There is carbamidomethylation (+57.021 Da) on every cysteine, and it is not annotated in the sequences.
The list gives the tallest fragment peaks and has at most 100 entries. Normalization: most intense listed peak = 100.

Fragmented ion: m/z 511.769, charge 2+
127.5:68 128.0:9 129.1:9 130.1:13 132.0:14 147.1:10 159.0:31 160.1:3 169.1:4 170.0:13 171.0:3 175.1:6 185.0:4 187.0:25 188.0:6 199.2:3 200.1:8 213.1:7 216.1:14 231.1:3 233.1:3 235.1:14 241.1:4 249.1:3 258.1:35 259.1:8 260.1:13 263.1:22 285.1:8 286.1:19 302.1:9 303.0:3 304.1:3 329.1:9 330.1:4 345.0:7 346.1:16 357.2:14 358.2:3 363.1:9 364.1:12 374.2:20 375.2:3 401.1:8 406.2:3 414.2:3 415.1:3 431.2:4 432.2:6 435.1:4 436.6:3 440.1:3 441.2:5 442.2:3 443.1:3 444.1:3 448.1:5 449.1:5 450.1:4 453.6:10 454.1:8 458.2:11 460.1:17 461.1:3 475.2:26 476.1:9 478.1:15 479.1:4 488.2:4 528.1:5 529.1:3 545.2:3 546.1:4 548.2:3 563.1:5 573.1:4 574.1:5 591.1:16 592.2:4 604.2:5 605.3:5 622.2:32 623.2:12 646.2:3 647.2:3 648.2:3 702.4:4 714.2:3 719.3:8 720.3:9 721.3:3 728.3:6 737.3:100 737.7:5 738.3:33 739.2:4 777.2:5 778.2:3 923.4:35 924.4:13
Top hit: VWDFTNIK (prob. 99%)
Mods: none
Elemental formula: C49H71N11O13
Calculated mass: 1021.5233 Da
Share of listed intensity explained: 42%
Bond coverage: 7 of 7
Protein match: Histidine--tRNA ligase (hisS, Q117Y8)
Location: 236-243
Protein's organism: Trichodesmium erythraeum
Residues whose order the peaks leave open: none
Explained peaks: 130.1 = y1-NH3, 147.1 = y1, 159.0 = immonium W, 258.1 = a2, 260.1 = y2, 286.1 = b2, 357.2 = y3-NH3, 358.2 = y3-NH3 isotope, 374.2 = y3, 375.2 = y3 isotope, 401.1 = b3, 458.2 = y4-NH3, 475.2 = y4, 476.1 = y4 isotope, 548.2 = b4, 622.2 = y5, 623.2 = y5 isotope, 719.3 = y6-H2O, 720.3 = y6-NH3, 721.3 = y6-NH3 isotope, 737.3 = y6, 923.4 = y7, 924.4 = y7 isotope

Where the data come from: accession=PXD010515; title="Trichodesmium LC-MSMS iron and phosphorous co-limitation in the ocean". Species sampled: Trichodesmium erythraeum IMS101. Sample conditions: strain: IMS101. Protease for the digest: trypsin. Note that the instrument was Orbitrap Fusion. Fragments were measured at unit resolution, so match them within 0.5 m/z.